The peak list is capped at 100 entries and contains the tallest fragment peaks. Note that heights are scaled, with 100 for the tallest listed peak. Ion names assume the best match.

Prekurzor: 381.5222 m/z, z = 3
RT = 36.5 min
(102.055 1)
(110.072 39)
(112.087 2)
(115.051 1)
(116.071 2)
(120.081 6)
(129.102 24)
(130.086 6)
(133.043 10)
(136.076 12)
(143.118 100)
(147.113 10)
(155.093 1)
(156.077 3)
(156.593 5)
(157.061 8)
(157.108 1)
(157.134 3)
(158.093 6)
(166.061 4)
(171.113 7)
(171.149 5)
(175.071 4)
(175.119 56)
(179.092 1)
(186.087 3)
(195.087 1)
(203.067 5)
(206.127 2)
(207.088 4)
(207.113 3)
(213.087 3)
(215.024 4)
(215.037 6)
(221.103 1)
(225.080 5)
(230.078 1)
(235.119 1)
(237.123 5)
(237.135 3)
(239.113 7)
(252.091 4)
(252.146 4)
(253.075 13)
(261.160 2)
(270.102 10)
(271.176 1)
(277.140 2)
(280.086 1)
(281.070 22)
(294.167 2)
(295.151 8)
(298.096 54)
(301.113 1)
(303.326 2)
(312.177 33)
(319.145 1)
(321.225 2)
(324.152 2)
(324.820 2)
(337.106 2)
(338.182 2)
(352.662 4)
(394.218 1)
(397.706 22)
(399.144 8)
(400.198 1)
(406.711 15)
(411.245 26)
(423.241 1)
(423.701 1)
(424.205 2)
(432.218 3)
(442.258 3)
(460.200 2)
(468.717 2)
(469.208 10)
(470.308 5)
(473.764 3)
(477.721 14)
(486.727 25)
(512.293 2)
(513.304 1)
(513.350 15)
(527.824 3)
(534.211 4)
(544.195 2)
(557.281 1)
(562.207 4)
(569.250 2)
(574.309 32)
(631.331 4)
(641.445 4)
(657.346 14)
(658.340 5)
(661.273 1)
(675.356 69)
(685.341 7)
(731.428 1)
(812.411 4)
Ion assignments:
175.119	y1 +R
312.177	y2 +H
156.593	y2++
411.245	y3 +V
206.127	y3++
574.309	y4 +Y
675.356	y5 +T
338.182	y5++
812.411	y6 +H
406.711	y6++
486.727	y7++ +C[Carbamidomethyl]
324.820	y7+++
171.113	b2 +GL
569.250	b5 +C[Carbamidomethyl]HT
157.108	y1-H2O
158.093	y1-NH3
294.167	y2-H2O
295.151	y2-NH3
394.218	y3-NH3
557.281	y4-NH3
657.346	y5-H2O
397.706	y6-H2O++
477.721	y7-H2O++
143.118	a2
221.103	HT-H2O internal
237.135	VH internal
239.113	HT internal
270.102	C[Carbamidomethyl]H-CO internal
298.096	C[Carbamidomethyl]H internal
399.144	C[Carbamidomethyl]HT internal
400.198	YVH internal
562.207	C[Carbamidomethyl]HTY internal
110.072	H immonium
112.087	R-NH3 immonium
133.043	C(cam) immonium
136.076	Y immonium
Proposed peptide: GLC[Carbamidomethyl]HTYVHR
Estimated confidence: 99%
Mods: carbamidomethylation on C3; Elemental formula: C49H75N17O13S; Theoretical neutral mass: 1141.5451 Da; Precursor error: -0.3 ppm; Explained intensity: 69%; Observed mass: 1141.545 Da

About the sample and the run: Conditions of this sample: organism: microbial mat metagenome (Epsilon- and Gammaproteobacteria); material: filamentous microbial biofilm; setting: shallow-water marine gas vent, about 3 m depth; extract: total protein, Laemmli buffer and urea, in-gel trypsin digest; method: label-free nanoLC-MS/MS, C18, Q Exactive HF, data-dependent acquisition. The digest was prepared with trypsin.